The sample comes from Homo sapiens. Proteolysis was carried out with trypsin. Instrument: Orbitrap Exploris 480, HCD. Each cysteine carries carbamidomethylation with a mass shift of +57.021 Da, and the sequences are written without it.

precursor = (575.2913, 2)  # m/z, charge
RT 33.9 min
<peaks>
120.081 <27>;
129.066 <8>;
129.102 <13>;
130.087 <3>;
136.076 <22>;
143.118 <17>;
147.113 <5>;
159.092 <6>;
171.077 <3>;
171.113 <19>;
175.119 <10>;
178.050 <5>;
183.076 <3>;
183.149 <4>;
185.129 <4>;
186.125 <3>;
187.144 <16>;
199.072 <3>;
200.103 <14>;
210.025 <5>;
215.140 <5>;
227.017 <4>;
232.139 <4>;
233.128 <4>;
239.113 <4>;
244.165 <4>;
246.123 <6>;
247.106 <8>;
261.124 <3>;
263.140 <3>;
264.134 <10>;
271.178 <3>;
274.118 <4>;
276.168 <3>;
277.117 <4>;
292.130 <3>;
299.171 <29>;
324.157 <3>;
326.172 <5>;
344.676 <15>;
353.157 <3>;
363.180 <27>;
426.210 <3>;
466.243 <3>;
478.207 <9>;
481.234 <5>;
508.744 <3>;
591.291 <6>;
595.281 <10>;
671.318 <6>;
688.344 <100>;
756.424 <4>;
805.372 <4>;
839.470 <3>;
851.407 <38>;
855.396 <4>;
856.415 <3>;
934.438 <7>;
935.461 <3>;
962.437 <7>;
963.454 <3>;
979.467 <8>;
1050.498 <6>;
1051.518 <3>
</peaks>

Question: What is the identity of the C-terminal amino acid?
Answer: Arginine (R).

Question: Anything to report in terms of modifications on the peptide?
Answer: None.

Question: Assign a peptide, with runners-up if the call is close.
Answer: VAQYPLDMGR
Conf.: 0.99

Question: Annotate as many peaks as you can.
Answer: 688.344 -> y6; 851.407 -> y7; 299.171 -> b3; 363.180 -> y3; 136.076 -> Y immonium; 171.113 -> b2; 143.118 -> a2; 344.676 -> y6^2; 200.103 -> int. AQ; 264.134 -> int. QY-CO; 175.119 -> y1; 478.207 -> y4; 979.467 -> y8; 962.437 -> y8-NH3; 591.291 -> y5; 1050.498 -> y9; 671.318 -> y6-NH3; 326.172 -> int. PLD; 481.234 -> y8-H2O^2; 233.128 -> int. YP-CO; 232.139 -> y2; 271.178 -> a3; 292.130 -> int. QY; 261.124 -> int. YP; 426.210 -> y7^2